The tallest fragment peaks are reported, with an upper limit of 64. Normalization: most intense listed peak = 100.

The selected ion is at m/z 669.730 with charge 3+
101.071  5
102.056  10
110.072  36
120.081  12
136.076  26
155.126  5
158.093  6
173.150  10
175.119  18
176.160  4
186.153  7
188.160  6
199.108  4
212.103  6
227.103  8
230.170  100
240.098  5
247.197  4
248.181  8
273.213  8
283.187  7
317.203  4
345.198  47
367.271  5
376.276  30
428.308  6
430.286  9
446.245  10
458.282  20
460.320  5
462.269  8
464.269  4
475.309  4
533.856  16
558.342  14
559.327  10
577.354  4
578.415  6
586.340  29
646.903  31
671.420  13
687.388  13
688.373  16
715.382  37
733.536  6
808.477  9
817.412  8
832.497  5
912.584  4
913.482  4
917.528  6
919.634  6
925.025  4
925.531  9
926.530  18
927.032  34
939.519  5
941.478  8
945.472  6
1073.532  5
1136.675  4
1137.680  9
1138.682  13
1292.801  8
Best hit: [+229.1629]-DLQEPEFSVK[+229.1629]K[+229.1629] (prob. 99%)
Modifications: a TMT 6/10/11-plex tag on the N-terminus, a TMT 6/10/11-plex tag on K10 and a TMT 6/10/11-plex tag on K11
Elemental formula: C83[13C]12H154N17[15N]3O26
Intensity explained: 53%
Bonds covered: 8 of 10
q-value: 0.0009
Source protein: Histamine N-methyltransferase (Hnmt, Q91VF2)
Protein positions: 266-276
Protein's organism: Mus musculus
Observed mass: 2006.168 Da
Interpreted peaks:
230.170: intact tag
345.198: b1
715.382: b4
646.903: y7++
376.276: y1
586.340: b3
458.282: b2
533.856: y5++
558.342: a3
687.388: a4
120.081: immonium F
102.056: immonium E
430.286: a2
1292.801: y7
941.478: b6
733.536: y2
917.528: internal PEFSVK[+229.1629]
919.634: y4
101.071: immonium Q
367.271: y2++
460.320: y4++
317.203: a1
913.482: a6

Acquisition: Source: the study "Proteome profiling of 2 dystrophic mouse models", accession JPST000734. Organism: Mus musculus. Experimental condition: strain: C57BL/6 background; material: tibialis anterior muscle; health: mixed: healthy and Duchenne muscular dystrophy models; time: 16 weeks of age; multiplexed genotypes: wild type, mdx, mdx52 (3 mice each); fraction: IEF fraction 65. Cleavage enzyme: trypsin. Instrument: Q Exactive, HCD.